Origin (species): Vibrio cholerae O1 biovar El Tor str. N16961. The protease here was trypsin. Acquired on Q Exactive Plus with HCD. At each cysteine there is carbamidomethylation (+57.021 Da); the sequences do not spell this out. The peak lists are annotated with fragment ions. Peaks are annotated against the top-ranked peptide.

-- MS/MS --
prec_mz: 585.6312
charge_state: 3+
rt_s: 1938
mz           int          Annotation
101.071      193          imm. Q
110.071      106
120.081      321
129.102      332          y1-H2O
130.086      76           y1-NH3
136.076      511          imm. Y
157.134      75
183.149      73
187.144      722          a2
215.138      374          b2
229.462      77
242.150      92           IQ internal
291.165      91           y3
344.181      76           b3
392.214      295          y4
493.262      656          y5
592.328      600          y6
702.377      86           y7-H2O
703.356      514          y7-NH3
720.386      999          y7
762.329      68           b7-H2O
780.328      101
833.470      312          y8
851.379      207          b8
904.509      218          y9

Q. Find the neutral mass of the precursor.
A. 1753.872 Da, found by subtracting 1.00728 from the m/z and multiplying the difference by 3.

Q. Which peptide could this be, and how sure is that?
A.
* TLETDGYAAIQVTTGSK, probability 99%

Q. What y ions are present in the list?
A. y3, y4, y5, y6, y7, y8 and y9.

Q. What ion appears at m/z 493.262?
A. m/z: 493.262 | Ion: y5 | Description: the last 5 residues (TTGSK), charge 1+

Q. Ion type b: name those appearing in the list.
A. b2, b3 and b8.